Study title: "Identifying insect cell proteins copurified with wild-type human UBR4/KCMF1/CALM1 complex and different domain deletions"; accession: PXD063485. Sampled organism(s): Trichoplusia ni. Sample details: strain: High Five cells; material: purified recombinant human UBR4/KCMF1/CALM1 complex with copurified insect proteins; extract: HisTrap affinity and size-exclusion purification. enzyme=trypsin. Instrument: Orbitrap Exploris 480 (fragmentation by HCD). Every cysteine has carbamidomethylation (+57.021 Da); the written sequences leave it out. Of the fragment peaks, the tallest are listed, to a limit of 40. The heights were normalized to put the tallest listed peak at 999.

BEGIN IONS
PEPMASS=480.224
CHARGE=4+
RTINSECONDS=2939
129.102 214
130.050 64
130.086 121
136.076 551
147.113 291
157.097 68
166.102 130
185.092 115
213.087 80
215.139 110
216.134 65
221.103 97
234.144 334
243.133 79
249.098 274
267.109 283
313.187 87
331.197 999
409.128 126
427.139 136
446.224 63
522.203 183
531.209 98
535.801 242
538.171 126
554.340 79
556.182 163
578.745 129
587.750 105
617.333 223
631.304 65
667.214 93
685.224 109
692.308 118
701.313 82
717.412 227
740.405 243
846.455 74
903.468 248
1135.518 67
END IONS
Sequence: EHCEEYGRLLNADPSK - 99%
Mods: only the fixed ones | Formula: C80H124N24O29S | Calculated mass: 1916.8687 Da | Backbone bonds with an ion: 13 of 15 | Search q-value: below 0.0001 | Protein: RNA-splicing ligase RtcB homolog (LOC113508025, A0A7E5X325) | Location: 192-207 | Species: Trichoplusia ni
Peak assignments: y3 at 331.197, imm(Y) at 136.076, y2 at 234.144, y1 at 147.113, b2 at 267.109, b2-H2O at 249.098, y10(2+) at 535.801, y11(2+) at 617.333, y1-H2O at 129.102, b8-H2O(2+) at 522.203, b4 at 556.182, b3 at 427.139, y3(2+) at 166.102, b9-H2O(2+) at 578.745, b3-H2O at 409.128, b4-H2O at 538.171, y1-NH3 at 130.086, b11-H2O(2+) at 692.308, internal PS at 185.092, b5 at 685.224, b9(2+) at 587.750, b8(2+) at 531.209, b5-H2O at 667.214, y3-H2O at 313.187, b11(2+) at 701.313, internal DP at 213.087, y3-H2O(2+) at 157.097, y6 at 631.304, y2-H2O at 216.134, y4 at 446.224